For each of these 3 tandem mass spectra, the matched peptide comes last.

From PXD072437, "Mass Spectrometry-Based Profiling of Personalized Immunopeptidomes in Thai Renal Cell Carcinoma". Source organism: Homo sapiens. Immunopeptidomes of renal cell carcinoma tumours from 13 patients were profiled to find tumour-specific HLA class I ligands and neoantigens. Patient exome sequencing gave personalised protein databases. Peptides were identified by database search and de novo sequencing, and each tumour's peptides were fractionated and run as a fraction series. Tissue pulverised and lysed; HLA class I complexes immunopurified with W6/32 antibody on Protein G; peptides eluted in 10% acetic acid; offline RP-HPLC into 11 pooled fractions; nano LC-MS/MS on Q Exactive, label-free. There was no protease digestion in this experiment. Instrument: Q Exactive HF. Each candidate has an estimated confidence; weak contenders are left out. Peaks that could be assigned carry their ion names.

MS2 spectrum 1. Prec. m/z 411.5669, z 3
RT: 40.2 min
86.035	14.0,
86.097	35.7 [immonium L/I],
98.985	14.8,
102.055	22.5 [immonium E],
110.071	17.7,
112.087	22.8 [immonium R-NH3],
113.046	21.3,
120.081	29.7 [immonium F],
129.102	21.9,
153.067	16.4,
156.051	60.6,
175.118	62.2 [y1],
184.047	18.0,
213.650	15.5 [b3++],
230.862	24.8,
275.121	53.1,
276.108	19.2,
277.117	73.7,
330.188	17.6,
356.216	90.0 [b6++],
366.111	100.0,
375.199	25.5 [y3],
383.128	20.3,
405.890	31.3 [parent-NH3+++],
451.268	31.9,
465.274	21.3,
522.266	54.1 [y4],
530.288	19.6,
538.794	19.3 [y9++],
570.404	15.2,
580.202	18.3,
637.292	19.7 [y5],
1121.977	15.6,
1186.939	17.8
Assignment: RLRAVDFAER
Reliability: very strong, 99%
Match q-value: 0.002; From protein: Large ribosomal subunit protein uL2 (RPL8, P62917); Residues: 28-37

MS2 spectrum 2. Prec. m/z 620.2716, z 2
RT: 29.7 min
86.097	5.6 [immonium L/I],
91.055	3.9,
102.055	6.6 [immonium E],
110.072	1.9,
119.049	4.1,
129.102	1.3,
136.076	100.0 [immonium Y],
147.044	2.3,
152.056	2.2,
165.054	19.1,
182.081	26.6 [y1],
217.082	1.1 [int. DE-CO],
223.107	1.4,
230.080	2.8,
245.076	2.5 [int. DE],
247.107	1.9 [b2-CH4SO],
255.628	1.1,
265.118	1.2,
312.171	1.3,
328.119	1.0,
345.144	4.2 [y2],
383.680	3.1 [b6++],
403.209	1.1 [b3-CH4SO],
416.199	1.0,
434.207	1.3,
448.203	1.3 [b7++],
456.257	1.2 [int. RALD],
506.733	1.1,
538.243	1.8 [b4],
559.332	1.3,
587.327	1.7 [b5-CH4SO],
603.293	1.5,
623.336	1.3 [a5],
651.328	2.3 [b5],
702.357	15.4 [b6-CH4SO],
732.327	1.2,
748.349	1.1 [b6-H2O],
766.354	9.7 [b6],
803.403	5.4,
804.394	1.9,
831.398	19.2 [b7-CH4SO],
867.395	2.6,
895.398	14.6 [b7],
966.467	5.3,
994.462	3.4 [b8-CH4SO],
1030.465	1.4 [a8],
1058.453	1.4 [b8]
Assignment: YM(+15.99)RALDEYY
Reliability: very strong, 99%
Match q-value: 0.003; From protein: V-type proton ATPase catalytic subunit A (ATP6V1A, P38606); Residues: 457-465

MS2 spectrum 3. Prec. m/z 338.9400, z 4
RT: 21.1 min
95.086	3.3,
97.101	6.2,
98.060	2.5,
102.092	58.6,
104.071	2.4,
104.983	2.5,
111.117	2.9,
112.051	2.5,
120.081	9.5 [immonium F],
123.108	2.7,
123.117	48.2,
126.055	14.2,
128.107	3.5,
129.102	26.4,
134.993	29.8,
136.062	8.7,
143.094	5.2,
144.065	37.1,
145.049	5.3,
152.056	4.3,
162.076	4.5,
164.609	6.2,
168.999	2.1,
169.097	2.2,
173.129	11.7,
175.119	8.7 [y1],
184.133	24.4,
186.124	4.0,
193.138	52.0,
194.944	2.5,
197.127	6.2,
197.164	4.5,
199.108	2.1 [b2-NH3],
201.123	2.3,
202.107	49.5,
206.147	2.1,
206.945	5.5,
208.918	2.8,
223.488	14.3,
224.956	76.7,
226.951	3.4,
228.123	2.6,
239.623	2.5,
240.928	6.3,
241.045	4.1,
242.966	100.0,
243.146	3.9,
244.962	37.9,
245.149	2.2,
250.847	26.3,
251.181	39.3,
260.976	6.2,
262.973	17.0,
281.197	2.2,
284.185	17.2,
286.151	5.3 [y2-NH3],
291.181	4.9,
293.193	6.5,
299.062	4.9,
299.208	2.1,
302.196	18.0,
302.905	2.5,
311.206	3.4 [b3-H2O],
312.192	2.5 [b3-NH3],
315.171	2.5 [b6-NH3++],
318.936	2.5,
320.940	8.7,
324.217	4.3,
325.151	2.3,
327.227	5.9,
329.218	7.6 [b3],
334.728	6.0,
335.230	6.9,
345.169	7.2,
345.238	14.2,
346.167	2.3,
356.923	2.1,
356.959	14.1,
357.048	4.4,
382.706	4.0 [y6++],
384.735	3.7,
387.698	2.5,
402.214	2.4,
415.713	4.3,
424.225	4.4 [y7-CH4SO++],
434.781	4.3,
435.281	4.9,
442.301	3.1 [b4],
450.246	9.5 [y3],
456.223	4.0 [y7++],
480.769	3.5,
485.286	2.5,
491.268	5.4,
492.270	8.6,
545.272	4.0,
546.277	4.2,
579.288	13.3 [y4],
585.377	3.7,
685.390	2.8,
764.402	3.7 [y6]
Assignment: KSLLM(+15.99)GKEFQR
Reliability: strong, 90%
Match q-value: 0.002; From protein: COP9 signalosome complex subunit 1 (GPS1, Q13098); Residues: 438-448